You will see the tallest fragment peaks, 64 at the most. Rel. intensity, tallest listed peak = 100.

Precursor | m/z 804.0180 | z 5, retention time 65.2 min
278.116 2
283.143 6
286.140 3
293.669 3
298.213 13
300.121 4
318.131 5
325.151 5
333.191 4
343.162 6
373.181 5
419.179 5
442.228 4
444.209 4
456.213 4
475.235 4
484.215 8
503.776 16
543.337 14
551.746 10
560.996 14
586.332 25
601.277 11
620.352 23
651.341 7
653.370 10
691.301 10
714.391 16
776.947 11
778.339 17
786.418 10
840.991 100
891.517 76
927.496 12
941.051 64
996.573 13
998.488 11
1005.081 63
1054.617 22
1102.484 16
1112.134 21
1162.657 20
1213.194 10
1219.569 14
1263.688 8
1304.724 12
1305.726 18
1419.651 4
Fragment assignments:
ion	m/z
y14(2+)	840.991
y14(3+)	560.996
y15(2+) +T	891.517
y16(2+) +V	941.051
y17(2+) +Q	1005.081
y18(2+) +V	1054.617
y19(2+) +D	1112.134
y20(2+) +T	1162.657
y21(2+) +T	1213.194
y22(2+) +T	1263.688
b5	475.235
b7 +SE	691.301
b8 +S	778.339
b13	1219.569
b15 +AE	1419.651
y7-NH3	927.496
y17-NH3(2+)	996.573
b12-H2O	1102.484
b12-H2O(2+)	551.746
b13-H2O(2+)	601.277
int. ALL	298.213
int. TTD-H2O	300.121
int. TTD	318.131
int. DVQ	343.162
int. TTTD	419.179
int. DVQV	442.228
int. TDVQ	444.209
Ranked matches:
1. MKGSASESPSASVAEATTTDVQVTPTALLQLDREQIRK (fairly high, 90%)
Molecular formula: C168H287N49O62S; Mass error: +0.1 ppm; Organism: Mus musculus; Precursor neutral mass: 4015.054 Da; Residues whose order the peaks leave open: M1-A5, S6-E7, P9-V13, A14-E15, P25-K38

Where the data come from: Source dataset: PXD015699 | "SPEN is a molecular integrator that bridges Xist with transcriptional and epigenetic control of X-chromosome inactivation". Species sampled: Mus musculus. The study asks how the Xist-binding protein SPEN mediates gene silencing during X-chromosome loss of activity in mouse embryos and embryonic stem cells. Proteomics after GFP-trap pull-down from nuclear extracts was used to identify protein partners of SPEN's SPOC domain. Conditions of this sample: material: nuclear extract; extract: GFP-trap immunoprecipitate. Proteins were proteolysed with trypsin. Fragmentation: HCD; instrument: Q Exactive HF-X.